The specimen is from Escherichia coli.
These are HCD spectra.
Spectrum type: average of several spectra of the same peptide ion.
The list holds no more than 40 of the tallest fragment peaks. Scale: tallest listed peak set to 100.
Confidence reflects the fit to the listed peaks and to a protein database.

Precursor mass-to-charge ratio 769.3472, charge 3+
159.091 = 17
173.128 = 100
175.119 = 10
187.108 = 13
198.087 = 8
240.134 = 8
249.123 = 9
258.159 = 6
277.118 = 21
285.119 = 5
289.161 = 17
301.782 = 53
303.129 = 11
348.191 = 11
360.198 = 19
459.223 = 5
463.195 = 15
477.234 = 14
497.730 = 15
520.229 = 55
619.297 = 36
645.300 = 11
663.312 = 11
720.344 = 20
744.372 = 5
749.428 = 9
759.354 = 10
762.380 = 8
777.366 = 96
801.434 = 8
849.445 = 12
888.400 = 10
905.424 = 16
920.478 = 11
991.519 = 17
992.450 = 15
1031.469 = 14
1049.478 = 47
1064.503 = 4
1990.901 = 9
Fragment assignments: 159.09 = immonium W, 173.13 = a2, 175.12 = y1, 249.12 = int(FE-CO), 277.12 = int(FE), 289.16 = y3, 348.19 = b3, 360.20 = y4, 459.22 = b4-H2O, 463.20 = int(FEW), 477.23 = b4, 520.23 = y5, 619.30 = y6, 645.30 = b5-H2O, 663.31 = b5, 720.34 = y7, 744.37 = b6-H2O, 759.35 = y8-H2O, 762.38 = b6, 777.37 = y8, 888.40 = y9-NH3, 905.42 = y9, 992.45 = y10, 1031.47 = y11-H2O, 1049.48 = y11
Matches:
1) TVFEWVTNS[+79.9663]LGSQGTVC[+57.0215]AGGR	tentative
2) TVFEWVT[+79.9663]NSLGSQGTVC[+57.0215]AGGR	tentative
The site of the modification is ambiguous.
Organism: Escherichia coli